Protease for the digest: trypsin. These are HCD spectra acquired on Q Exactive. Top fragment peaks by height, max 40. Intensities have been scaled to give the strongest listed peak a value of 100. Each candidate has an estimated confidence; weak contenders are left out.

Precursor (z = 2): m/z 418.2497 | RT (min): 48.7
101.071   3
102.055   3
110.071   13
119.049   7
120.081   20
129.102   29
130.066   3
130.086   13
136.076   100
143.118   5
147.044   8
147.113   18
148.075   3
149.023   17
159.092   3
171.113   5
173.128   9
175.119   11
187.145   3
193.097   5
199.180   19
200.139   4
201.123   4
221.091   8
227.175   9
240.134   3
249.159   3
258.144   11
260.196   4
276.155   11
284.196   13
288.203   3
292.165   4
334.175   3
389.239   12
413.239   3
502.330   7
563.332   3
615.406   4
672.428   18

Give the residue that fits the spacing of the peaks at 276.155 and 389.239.
The step is 113.084; leucine or isoleucine (L/I) has residue mass 113.084 and matches it.

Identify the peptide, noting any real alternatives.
{"YGLLLEK": "high"}

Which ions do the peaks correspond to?
imm(E) = 102.055 | y1-H2O = 129.102 | y1-NH3 = 130.086 | imm(Y) = 136.076 | internal GL-CO = 143.118 | y1 = 147.113 | internal GL = 171.113 | a2 = 193.097 | internal LL-CO = 199.180 | b2 = 221.091 | internal LL = 227.175 | y2-H2O = 258.144 | y2 = 276.155 | internal GLL = 284.196 | b3 = 334.175 | y3 = 389.239 | y5 = 615.406 | y6 = 672.428

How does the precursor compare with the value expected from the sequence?
The calculated m/z is 418.2498, so the error is -0.3 ppm.

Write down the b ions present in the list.
b2 and b3.

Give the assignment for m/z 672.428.
At m/z 672.428: y6, corresponding to the last 6 residues (GLLLEK), charge 1+.

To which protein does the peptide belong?
Shattered (shtd, Q9VXV3), residues 230 to 236.